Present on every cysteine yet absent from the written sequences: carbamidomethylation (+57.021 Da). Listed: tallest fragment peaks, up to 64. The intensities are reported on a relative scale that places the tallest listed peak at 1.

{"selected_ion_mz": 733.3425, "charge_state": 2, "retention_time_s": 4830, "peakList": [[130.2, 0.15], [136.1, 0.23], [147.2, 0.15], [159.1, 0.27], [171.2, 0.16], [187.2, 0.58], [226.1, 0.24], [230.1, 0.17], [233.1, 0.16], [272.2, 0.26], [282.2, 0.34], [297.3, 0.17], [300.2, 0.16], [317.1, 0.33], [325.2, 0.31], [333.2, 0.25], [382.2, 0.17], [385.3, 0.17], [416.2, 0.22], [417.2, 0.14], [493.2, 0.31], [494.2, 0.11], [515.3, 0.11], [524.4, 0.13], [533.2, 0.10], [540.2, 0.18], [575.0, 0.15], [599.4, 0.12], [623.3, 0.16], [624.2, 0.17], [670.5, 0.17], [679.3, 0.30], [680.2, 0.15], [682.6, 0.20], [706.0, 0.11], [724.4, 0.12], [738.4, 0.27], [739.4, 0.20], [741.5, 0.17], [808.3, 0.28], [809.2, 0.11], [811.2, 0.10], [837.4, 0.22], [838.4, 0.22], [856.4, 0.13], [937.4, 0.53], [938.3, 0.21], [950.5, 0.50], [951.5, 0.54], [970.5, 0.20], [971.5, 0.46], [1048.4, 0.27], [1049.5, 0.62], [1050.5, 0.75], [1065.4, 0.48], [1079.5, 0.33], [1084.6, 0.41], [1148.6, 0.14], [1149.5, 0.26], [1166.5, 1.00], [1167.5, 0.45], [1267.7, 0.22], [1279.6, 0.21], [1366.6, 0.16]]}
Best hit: VSITQEEWCWK
Probability correct: 0.99
Could also be: none found
Chemical formula: C66H96N16O20S
Monoisotopic mass: 1464.6708 Da
Source protein: BOS complex subunit NOMO1 (nomo, X1WEJ6)
Measured neutral mass: 1464.670 Da
Order not shown by the fragments: none
Fragment matches:
mz,ion
147.2,y1
187.2,b2
272.2,a3
282.2,b3-H2O
300.2,b3
333.2,y2
493.2,y3
494.2,y3 iso1
524.4,y7-H2O²⁺
533.2,y7²⁺
679.3,y4
680.2,y4 iso1
724.4,precursor-H2O²⁺
808.3,y5
809.2,y5 iso1
937.4,y6
938.3,y6 iso1
1048.4,y7-NH3
1065.4,y7
1166.5,y8
1167.5,y8 iso1
1279.6,y9
1366.6,y10

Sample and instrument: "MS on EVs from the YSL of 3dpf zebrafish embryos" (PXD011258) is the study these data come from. Sample origin: Danio rerio. Protease used: trypsin. Which instrument and fragmentation? LTQ Orbitrap and HCD. Fragments were measured at unit resolution, so match them within 0.5 m/z.